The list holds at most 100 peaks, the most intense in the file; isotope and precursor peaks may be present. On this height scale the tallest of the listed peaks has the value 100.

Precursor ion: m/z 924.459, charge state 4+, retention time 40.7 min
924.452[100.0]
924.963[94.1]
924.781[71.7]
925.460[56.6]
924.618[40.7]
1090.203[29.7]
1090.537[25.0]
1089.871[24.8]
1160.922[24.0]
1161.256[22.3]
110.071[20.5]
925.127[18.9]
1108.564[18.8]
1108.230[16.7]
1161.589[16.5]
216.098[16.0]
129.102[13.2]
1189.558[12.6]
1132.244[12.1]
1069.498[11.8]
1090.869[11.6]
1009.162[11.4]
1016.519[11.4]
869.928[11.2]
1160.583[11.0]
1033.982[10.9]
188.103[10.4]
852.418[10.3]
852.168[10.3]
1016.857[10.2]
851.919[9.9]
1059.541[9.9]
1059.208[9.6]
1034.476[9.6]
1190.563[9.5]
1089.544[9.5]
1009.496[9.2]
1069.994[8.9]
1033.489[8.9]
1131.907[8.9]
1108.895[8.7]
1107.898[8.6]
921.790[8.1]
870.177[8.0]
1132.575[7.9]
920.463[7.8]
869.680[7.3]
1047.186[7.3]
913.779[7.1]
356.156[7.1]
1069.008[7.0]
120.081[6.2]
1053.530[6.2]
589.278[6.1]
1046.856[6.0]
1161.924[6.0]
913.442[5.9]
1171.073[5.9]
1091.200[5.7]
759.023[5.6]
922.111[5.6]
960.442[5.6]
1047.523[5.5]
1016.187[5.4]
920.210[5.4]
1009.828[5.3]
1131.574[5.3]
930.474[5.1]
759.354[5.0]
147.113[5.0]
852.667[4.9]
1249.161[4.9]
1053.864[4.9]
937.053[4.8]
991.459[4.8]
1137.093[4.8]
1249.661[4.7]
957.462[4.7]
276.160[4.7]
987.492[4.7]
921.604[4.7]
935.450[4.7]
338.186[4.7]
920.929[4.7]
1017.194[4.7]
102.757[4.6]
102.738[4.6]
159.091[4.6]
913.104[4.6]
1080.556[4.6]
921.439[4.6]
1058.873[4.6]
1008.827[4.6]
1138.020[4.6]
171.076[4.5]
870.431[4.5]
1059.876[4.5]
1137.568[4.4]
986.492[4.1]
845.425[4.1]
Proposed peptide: NTSAFQSDAMKELATKILAGHYKPDYLYAEYR
Match probability: 0.90
Modifications: none
Chemical formula: C167H252N42O51S
Calculated monoisotopic mass: 3693.8137 Da
Share of listed intensity explained: 28%
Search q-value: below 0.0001
From protein: Peptidase M60 domain-containing protein (Amuc_0627, B2UPI7)
Position in protein: 48-79
Observed mass: 3693.807 Da
Order not fixed by the main ion series: N1-T2, S7-K16, I17-K23, P24-E30, Y31-R32
What each peak is:
338.19: y2 +YR
1189.56: y9
986.49: y16++
1016.19: y26+++
1058.87: y27+++ +Q
1107.90: y28+++ +F
1131.57: y29+++ +A
1160.58: y30+++ +S
216.10: b2 +NT
960.44: y7-NH3
356.16: b4-H2O
188.10: a2
920.21: parent-NH3++++
110.07: imm(H)
120.08: imm(F)
920.46: parent-NH3++++ isotope
1016.52: y26+++ isotope
1016.86: y26+++ 2nd isotope
1017.19: y26+++ 3rd isotope
1059.21: y27+++ isotope
1059.54: y27+++ 2nd isotope
1059.88: y27+++ 3rd isotope
1108.23: y28+++ isotope
1108.56: y28+++ 2nd isotope
1108.90: y28+++ 3rd isotope
1131.91: y29+++ isotope
1132.24: y29+++ 2nd isotope
1132.58: y29+++ 3rd isotope
1160.92: y30+++ isotope
1161.26: y30+++ 2nd isotope
1161.59: y30+++ 3rd isotope
1190.56: y9 isotope

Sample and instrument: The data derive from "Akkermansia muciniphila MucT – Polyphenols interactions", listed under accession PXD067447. Organism: Akkermansia muciniphila ATCC BAA-835. Sample conditions: strain: MucT (ATCC BAA-835); material: cells; medium: basal medium; treatment: vehicle control; time: 21 h. The protease used was trypsin. Instrument and fragmentation method: Orbitrap Exploris 480, HCD.